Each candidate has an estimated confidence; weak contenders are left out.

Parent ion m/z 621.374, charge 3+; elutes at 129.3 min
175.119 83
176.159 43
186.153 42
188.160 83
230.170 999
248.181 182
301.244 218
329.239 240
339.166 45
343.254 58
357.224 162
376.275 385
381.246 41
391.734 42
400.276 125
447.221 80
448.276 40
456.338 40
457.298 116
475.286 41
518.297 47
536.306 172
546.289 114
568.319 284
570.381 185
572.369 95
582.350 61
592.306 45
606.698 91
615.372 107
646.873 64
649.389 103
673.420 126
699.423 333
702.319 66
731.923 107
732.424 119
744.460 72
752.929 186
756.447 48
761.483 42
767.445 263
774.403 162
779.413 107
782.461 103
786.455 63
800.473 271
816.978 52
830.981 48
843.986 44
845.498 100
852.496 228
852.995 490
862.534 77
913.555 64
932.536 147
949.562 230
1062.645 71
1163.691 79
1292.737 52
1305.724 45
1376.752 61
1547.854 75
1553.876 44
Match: [TMT6plex]-VAGLETISTATGRK[TMT6plex]
Posterior probability: 99%
Modifications: a TMT 6/10/11-plex tag on the N-terminus and a TMT 6/10/11-plex tag on K14
Monoisotopic mass: 1861.1039 Da
Matched intensity: 59%
Bonds covered: 10 of 13
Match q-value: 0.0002
Protein: Delta(14)-sterol reductase TM7SF2 (TM7SF2, O76062)
Position in protein: 323-336
Protein's organism: Homo sapiens
Peak identities: [(230.170, "tag ion"), (376.275, "y1"), (699.423, "b5"), (800.473, "b6"), (767.445, "y13++"), (329.239, "b1"), (949.562, "y7"), (301.244, "a1"), (570.381, "b4"), (932.536, "y7-NH3"), (673.420, "y4-NH3"), (400.276, "b2"), (732.424, "y12++ isotope"), (457.298, "b3"), (731.923, "y12++"), (615.372, "p-H2O+++"), (782.461, "b6-H2O"), (845.498, "y6-NH3"), (572.369, "y3-NH3"), (1163.691, "y9"), (862.534, "y6"), (744.460, "y5-NH3"), (1062.645, "y8"), (913.555, "b7"), (646.873, "y10++"), (582.350, "y9++"), (1292.737, "y10"), (761.483, "y5"), (475.286, "y7++"), (381.246, "y5++")]

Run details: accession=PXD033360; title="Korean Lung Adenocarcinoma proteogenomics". The sample was taken from Homo sapiens. Sample details: material: lung tissue; clinical group: never-smoker lung adenocarcinoma without EGFR or ALK alteration; extract: tryptic peptides, high-pH reversed-phase fraction, global proteome; fraction: 17. Proteins were subjected to digestion with trypsin. Instrument: Q Exactive, HCD.